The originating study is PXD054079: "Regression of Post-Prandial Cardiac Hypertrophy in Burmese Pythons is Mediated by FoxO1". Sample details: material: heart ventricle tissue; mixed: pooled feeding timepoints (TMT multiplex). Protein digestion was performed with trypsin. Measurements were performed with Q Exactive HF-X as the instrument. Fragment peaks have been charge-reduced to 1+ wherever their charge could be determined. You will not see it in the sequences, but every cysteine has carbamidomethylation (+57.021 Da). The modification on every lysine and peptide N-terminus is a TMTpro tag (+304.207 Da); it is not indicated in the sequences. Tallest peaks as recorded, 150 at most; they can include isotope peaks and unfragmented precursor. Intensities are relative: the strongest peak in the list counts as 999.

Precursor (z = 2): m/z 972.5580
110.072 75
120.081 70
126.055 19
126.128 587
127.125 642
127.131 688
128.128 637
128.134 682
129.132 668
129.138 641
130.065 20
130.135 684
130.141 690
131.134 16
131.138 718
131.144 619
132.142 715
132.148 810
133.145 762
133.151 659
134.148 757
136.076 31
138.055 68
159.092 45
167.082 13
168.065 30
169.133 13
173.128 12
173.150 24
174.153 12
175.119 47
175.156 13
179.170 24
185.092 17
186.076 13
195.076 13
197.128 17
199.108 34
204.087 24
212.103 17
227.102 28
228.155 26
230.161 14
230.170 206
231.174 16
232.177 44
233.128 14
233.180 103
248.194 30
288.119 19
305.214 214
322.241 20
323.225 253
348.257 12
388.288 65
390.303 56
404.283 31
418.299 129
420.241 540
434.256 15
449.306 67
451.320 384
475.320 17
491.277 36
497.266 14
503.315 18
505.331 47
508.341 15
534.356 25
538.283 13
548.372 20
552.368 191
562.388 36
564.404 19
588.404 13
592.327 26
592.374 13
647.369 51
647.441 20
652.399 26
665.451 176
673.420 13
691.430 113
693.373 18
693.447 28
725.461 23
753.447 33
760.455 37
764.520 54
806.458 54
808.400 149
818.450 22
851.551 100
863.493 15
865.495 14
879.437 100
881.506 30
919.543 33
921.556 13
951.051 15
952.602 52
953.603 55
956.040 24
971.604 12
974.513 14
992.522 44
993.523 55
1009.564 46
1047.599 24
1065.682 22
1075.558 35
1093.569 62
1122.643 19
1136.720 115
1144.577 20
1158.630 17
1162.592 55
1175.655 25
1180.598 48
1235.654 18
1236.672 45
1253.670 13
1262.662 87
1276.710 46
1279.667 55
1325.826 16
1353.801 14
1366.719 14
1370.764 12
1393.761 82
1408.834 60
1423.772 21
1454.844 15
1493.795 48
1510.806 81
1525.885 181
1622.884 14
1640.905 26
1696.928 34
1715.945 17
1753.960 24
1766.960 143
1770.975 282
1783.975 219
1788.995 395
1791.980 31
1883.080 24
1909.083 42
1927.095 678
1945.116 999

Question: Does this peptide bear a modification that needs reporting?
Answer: Yes, deamidation on N1.

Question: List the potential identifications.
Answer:
1. N(deam)ATTDALTSVLTK (prob. 99%)

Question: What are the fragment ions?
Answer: 126.128 (tag reporter), 127.125 (tag reporter), 127.131 (tag reporter), 128.128 (tag reporter), 128.134 (tag reporter), 129.132 (tag reporter), 129.138 (tag reporter), 130.135 (tag reporter), 130.141 (tag reporter), 131.134 (tag reporter), 131.138 (tag reporter), 131.144 (tag reporter), 132.142 (tag reporter), 132.148 (tag reporter), 133.145 (tag reporter), 133.151 (tag reporter), 134.148 (tag reporter), 288.119 (int. TDA), 305.214 (cleaved tag), 420.241 (b1+), 451.320 (y1+), 491.277 (b2+), 534.356 (y2-H2O+), 552.368 (y2+), 592.327 (b3+), 647.441 (y3-H2O+), 665.451 (y3+), 693.373 (b4+), 764.520 (y4+), 808.400 (b5+), 851.551 (y5+), 879.437 (b6+), 952.602 (y6+), 953.603 (y6+ isotope), 974.513 (b7-H2O+), 992.522 (b7+), 993.523 (b7+ isotope), 1065.682 (y7+), 1075.558 (b8-H2O+), 1093.569 (b8+), 1136.720 (y8+), 1162.592 (b9-H2O+), 1180.598 (b9+), 1279.667 (b10+), 1493.795 (b12+)

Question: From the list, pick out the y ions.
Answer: y1, y2, y3, y4, y5, y6, y7 and y8.

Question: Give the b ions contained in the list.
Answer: b1, b2, b3, b4, b5, b6, b7, b8, b9, b10 and b12.

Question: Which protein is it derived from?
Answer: Ankyrin-3 isoform X22 (ANK3, A0A9F5N0V8), residues 3670 to 3682.

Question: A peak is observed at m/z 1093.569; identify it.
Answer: The ion observed at m/z 1093.569 is b8+. It represents the first 8 residues (NATTDALT), charge 1+.